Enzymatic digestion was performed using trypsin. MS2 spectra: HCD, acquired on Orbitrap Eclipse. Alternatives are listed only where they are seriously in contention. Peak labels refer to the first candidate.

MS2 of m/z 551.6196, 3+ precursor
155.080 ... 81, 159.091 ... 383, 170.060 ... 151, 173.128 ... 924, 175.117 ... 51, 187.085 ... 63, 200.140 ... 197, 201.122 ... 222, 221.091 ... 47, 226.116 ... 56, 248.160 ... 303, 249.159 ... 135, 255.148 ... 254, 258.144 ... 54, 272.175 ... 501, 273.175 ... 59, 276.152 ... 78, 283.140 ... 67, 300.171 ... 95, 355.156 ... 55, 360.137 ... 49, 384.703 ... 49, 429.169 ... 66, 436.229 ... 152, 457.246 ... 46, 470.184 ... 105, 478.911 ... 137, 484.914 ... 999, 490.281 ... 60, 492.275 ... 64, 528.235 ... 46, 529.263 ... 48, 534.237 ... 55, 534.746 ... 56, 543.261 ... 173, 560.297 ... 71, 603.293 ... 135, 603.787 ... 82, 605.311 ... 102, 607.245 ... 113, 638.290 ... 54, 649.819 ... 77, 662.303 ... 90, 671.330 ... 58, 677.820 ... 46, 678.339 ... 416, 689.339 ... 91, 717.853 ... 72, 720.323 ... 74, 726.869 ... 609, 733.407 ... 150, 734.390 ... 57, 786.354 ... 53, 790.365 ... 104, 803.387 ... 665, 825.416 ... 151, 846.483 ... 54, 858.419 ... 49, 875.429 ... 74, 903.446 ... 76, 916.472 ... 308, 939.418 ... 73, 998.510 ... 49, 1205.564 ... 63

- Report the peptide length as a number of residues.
  The peptide has 15 residues.

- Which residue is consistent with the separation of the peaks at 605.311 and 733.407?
  It works out to 128.096, which fits lysine (K) (residue mass 128.095).

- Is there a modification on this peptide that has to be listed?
  No modifications to list.

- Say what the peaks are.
  y2 at 248.160, y4 at 490.281, y5 at 605.311, y6 at 733.407, y7 at 846.483, y8(2+) at 492.275, y12(2+) at 678.339, y13(2+) at 726.869, y13(3+) at 484.914, b2 at 201.122, y13-H2O(2+) at 717.853, a2 at 173.128, internal PGA at 226.116, internal PGAED at 470.184, internal PGAEDH at 607.245

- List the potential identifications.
  SLPGAEDHIKDLETK [99%]
Looks chimeric with: WLNENAVEK (2+, m/z 551.78): y2 at 276.152, b2 at 300.171, y5 at 560.297, y6 at 689.339, y7 at 803.387, y8 at 916.472